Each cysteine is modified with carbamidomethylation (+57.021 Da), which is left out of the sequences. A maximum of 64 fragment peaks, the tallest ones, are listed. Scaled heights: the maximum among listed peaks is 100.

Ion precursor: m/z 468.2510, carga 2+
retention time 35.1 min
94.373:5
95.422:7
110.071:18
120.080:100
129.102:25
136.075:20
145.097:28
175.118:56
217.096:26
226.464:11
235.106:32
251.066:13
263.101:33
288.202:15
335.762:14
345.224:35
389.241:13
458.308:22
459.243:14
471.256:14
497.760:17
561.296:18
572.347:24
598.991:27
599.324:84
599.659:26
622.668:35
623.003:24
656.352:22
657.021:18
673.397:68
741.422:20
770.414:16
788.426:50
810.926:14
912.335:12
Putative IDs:
1. FDTNLGLR [high, 99%]
Elemental formula: C41H66N12O13
Precursor mass error: +0.2 ppm
Explained intensity: 48%
Cleavages seen: 7 of 7
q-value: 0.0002
Source protein: Carboxylic ester hydrolase (MSMEG_3667, A0QYI2)
Position in protein: 164-171
What each peak is: 120.080: imm. F, 673.397: y6, 175.118: y1, 788.426: y7, 345.224: y3, 263.101: b2, 235.106: a2, 572.347: y5, 458.308: y4, 770.414: y7-H2O, 288.202: y2, 459.243: p-H2O^2

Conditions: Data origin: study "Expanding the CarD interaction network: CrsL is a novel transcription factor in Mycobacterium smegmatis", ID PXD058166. Sampled organism(s): Mycolicibacterium smegmatis. Sample conditions: material: cells; genotype: ApeB-FLAG; treatment: anhydrotetracycline induction; dose: 10 ng/mL anhydrotetracycline; time: stationary phase (24 h); medium: Middlebrook 7H9 with 0.2% glycerol and 0.05% Tween 80; extract: anti-FLAG immunoprecipitation eluate. The proteins had been digested by trypsin. Instrument: Orbitrap Fusion Lumos (fragmentation by HCD).